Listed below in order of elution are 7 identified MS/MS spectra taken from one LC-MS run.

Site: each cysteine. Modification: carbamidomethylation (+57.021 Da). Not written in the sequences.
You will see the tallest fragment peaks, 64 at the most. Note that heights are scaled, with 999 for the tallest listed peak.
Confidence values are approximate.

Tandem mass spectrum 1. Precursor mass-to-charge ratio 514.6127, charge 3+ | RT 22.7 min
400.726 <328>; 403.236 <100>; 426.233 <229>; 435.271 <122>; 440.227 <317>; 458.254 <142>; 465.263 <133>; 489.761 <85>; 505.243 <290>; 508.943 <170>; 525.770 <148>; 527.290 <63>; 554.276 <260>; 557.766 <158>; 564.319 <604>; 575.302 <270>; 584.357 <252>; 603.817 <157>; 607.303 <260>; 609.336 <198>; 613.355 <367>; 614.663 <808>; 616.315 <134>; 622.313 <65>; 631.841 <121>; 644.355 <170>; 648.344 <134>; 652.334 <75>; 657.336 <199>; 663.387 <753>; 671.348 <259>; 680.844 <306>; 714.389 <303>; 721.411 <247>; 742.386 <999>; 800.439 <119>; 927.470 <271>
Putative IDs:
1. TRQLDGAHVEFLR: highly likely
Monoisotopic mass: 1540.8110 Da
Backbone bonds with an ion: 5 of 12
Residues the ladder does not order: T1-G6, F11-R13
Peak annotations: {"435.271": "y3 +FLR", "564.319": "y4 +E", "663.387": "y5 +V", "800.439": "y6 +H", "400.726": "y6^2", "671.348": "b6", "742.386": "b7 +A", "440.227": "b8^2 +H", "489.761": "b9^2 +V", "554.276": "b10^2 +E", "714.389": "a7", "508.943": "precursor-NH3^3"}

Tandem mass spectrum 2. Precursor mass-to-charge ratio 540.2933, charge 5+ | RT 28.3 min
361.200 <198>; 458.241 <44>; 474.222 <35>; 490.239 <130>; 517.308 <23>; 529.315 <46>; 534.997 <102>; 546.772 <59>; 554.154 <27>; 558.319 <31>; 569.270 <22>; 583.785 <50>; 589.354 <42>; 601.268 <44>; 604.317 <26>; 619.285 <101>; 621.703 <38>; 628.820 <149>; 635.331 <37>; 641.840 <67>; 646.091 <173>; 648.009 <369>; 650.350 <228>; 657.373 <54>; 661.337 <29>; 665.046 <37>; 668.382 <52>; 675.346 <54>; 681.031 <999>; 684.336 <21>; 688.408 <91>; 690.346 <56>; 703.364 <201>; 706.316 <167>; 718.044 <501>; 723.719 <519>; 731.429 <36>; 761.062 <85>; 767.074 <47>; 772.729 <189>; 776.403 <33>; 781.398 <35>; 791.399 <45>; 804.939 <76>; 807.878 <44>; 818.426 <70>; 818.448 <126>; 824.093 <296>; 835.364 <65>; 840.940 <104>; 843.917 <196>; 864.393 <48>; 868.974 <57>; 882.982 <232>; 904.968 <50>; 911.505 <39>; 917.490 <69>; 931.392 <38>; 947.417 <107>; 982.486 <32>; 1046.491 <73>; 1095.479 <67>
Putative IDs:
1. VKGPFQVVRPPLRQPYESEEWR: almost certain
Monoisotopic mass: 2696.4187 Da
Backbone bonds with an ion: 12 of 21
Residues the ladder does not order: V1-K2, G3-P4, V8-R9, P10-Q14, P15-Y16, W21-R22
Peak annotations: {"361.200": "y2 +WR", "490.239": "y3 +E", "619.285": "y4 +E", "706.316": "y5 +S", "835.364": "y6 +E", "1095.479": "y8 +PY", "843.917": "y13^2", "648.009": "y15^3 +VR", "681.031": "y16^3 +V", "723.719": "y17^3 +Q", "772.729": "y18^3 +F", "824.093": "y20^3 +GP", "529.315": "b5", "657.373": "b6 +Q", "534.997": "b14^3", "621.703": "b16^3 +PY", "601.268": "y4-H2O"}

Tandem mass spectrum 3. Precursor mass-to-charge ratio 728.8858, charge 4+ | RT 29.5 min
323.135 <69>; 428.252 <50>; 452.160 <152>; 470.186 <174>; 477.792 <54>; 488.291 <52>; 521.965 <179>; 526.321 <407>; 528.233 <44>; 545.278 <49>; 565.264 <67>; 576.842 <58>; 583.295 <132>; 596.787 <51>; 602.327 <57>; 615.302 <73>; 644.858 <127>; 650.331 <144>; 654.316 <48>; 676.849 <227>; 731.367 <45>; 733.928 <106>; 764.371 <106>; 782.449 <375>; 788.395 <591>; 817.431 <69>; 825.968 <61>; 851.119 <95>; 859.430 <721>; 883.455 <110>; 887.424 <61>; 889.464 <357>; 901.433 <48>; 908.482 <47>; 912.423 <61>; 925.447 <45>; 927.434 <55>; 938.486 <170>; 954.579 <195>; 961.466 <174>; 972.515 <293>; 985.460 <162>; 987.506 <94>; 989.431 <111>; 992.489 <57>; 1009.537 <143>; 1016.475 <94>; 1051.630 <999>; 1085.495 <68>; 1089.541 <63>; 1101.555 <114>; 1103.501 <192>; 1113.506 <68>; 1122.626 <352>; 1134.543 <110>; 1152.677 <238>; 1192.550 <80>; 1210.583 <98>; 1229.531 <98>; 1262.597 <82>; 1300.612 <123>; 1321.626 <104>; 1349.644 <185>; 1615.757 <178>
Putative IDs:
1. VFDTTLRDGEQSPGGSLTPPQKLEIAR: highly likely
Monoisotopic mass: 2911.5039 Da
Backbone bonds with an ion: 12 of 26
Residues the ladder does not order: T5-E10, G14-L17, P20-L23, E24-R27
Peak annotations: {"488.291": "y4", "954.579": "y8", "477.792": "y8^2", "1051.630": "y9 +P", "526.321": "y9^2", "1152.677": "y10 +T", "576.842": "y10^2", "733.928": "y14^2", "782.449": "y15^2 +P", "521.965": "y15^3", "825.968": "y16^2 +S", "817.431": "y23^3", "851.119": "y24^3 +T", "889.464": "y25^3 +D", "938.486": "y26^3 +F", "1134.543": "b10", "1262.597": "b11 +Q", "1349.644": "b12 +S", "987.506": "b9-H2O"}

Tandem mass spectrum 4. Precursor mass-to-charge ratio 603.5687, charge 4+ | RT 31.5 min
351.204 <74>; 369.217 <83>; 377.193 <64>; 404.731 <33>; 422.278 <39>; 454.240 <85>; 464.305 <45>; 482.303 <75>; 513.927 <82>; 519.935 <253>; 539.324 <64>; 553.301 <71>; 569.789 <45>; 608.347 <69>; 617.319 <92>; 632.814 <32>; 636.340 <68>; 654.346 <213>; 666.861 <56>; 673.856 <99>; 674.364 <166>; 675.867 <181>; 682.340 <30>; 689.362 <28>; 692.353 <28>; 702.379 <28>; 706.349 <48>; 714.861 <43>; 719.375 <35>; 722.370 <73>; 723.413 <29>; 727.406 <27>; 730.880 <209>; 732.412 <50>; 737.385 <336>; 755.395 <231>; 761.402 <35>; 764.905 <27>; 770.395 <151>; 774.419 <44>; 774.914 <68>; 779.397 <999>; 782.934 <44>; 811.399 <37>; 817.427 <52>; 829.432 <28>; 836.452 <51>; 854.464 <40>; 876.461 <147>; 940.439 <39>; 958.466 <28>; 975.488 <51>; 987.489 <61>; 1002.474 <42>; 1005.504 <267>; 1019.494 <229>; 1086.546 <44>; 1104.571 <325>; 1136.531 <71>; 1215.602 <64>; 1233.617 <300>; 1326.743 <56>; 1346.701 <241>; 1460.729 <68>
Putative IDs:
1. PGITLGDTVPNLEVETTHDKFK: almost certain
Monoisotopic mass: 2410.2380 Da
Backbone bonds with an ion: 14 of 21
Residues the ladder does not order: P1-T4, H18-D19, K20-K22
Peak annotations: {"422.278": "y3 +KFK", "674.364": "y5 +HD", "876.461": "y7 +TT", "1005.504": "y8 +E", "1104.571": "y9 +V", "1233.617": "y10 +E", "617.319": "y10^2", "1346.701": "y11 +L", "673.856": "y11^2", "1460.729": "y12 +N", "730.880": "y12^2", "779.397": "y13^2 +P", "519.935": "y13^3", "369.217": "b4", "482.303": "b5 +L", "539.324": "b6 +G", "654.346": "b7 +D", "755.395": "b8 +T", "854.464": "b9 +V", "987.489": "y8-H2O", "1086.546": "y9-H2O", "1215.602": "y10-H2O", "722.370": "y12-NH3^2", "770.395": "y13-H2O^2", "351.204": "b4-H2O", "636.340": "b7-H2O", "737.385": "b8-H2O", "836.452": "b9-H2O", "727.406": "a8", "553.301": "PNLEV internal", "682.340": "PNLEVE internal"}

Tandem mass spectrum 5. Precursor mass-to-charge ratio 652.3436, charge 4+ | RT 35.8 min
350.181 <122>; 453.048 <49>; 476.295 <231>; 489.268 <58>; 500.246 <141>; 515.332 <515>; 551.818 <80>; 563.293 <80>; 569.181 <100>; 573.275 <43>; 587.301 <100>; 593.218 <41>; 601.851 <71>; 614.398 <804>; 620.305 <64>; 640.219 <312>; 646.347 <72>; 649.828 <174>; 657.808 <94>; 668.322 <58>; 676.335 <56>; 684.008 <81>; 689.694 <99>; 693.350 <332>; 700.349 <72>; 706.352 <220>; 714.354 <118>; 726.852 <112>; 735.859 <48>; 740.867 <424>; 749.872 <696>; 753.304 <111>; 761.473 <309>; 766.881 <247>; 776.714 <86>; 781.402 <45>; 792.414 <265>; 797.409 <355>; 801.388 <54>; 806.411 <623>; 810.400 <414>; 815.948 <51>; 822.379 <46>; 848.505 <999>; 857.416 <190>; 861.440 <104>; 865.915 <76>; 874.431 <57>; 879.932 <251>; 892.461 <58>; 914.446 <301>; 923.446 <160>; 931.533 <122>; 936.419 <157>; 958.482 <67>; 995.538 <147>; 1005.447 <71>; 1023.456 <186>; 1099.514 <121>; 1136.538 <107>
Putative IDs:
1. AIKYPSEHRDVDSLM[Oxidation]SFVNLLR: highly likely
Monoisotopic mass: 2605.3323 Da
Backbone bonds with an ion: 8 of 21
Residues the ladder does not order: A1-Y4, P5-D12, N19-R22
Peak annotations: {"515.332": "y4", "614.398": "y5 +V", "761.473": "y6 +F", "848.505": "y7 +S", "995.538": "y8 +M[Oxidation]", "476.295": "b4", "706.352": "b12^2", "749.872": "b13^2 +S", "500.246": "b13^3", "806.411": "b14^2 +L", "879.932": "b15^2 +M[Oxidation]", "923.446": "b16^2 +S", "931.533": "y8-CH4SO", "489.268": "y8-H2O^2", "740.867": "b13-H2O^2", "797.409": "b14-H2O^2", "914.446": "b16-H2O^2"}

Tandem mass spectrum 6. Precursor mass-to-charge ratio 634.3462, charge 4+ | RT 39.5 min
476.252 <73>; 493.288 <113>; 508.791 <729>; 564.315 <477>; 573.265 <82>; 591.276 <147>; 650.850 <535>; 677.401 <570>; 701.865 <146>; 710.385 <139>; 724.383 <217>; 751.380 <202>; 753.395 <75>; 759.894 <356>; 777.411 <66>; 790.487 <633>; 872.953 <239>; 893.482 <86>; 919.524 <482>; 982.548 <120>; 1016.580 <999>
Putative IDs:
1. KQQKQNNIFNGFAPEILAQAFK: highly likely
Monoisotopic mass: 2533.3441 Da
Backbone bonds with an ion: 8 of 21
Residues the ladder does not order: K1-I8, F9-G11, A18-K22
Peak annotations: {"564.315": "y5", "677.401": "y6 +L", "790.487": "y7 +I", "919.524": "y8 +E", "1016.580": "y9 +P", "508.791": "y9^2", "982.548": "b8", "650.850": "b11^2 +FNG", "724.383": "b12^2 +F", "759.894": "b13^2 +A", "872.953": "b15^2 +PE", "476.252": "y4-NH3", "751.380": "b13-NH3^2"}

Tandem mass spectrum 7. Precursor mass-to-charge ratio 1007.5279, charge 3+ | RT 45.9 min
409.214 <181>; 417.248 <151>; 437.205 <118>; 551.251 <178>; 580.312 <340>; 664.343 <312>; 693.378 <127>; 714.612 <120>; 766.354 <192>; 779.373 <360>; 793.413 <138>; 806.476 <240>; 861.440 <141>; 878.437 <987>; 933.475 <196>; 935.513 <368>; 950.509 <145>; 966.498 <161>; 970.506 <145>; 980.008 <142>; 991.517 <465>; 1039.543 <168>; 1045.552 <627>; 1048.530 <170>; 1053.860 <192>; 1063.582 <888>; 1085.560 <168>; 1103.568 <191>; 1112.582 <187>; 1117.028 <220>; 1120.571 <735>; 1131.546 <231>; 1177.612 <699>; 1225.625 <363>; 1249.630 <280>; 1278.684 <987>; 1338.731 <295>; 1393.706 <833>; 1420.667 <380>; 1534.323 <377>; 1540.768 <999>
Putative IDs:
1. DSLVQSGAKPELIAAFDTNGAELLYEIR: highly likely
Monoisotopic mass: 3019.5502 Da
Backbone bonds with an ion: 11 of 27
Residues the ladder does not order: D1-L12, G20-A21, E26-R28
Peak annotations: {"417.248": "y3 +EIR", "580.312": "y4 +Y", "806.476": "y6 +LL", "935.513": "y7 +E", "1063.582": "y9 +GA", "1177.612": "y10 +N", "1278.684": "y11 +T", "1393.706": "y12 +D", "1540.768": "y13 +F", "1225.625": "b12", "1338.731": "b13 +I", "1045.552": "y9-H2O", "966.498": "b10-NH3", "970.506": "b19-H2O^2"}

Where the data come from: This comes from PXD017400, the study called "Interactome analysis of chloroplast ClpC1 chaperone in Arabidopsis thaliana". Biological source: Arabidopsis thaliana. Strep-Tactin XT affinity purification, SDS-PAGE, 6 gel slices per lane, in-gel trypsin digestion, nanoLC C18 100 min gradient, Q Exactive data-dependent MS/MS. Sample details: material: rosette leaf, StrepTactin affinity eluate. The digestion used trypsin. The instrument was Q Exactive.